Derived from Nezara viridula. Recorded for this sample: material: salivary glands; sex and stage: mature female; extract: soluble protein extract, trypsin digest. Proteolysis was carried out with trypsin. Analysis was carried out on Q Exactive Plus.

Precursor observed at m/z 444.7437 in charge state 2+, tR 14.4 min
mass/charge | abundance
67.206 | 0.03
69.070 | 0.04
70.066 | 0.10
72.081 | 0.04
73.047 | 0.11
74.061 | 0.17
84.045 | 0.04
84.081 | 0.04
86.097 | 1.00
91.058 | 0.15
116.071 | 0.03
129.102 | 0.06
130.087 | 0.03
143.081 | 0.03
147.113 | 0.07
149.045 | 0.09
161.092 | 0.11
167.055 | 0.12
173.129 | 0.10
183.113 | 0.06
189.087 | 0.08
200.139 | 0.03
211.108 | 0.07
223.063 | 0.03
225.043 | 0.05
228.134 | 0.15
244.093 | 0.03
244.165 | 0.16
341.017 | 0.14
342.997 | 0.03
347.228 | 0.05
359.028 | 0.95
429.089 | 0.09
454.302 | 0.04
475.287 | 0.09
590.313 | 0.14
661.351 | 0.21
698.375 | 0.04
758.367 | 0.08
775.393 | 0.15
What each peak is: immonium L/I at 86.097 | y7 at 661.351 | y8 at 775.393 | b2 at 228.134 | y6 at 590.313 | y5 at 475.287 | y8-NH3 at 758.367 | y1 at 147.113 | b2-NH3 at 211.108 | y1-H2O at 129.102 | y3 at 347.228 | immonium K-NH3 at 84.081 | y1-NH3 at 130.087 | AN[Deamidated]G internal at 244.093 | a2 at 200.139
ID: INAN[Deamidated]GASLK - 0.99
Theoretical neutral mass: 887.4712 Da | Backbone bonds with an ion: 6 of 8 | Organism: Nezara viridula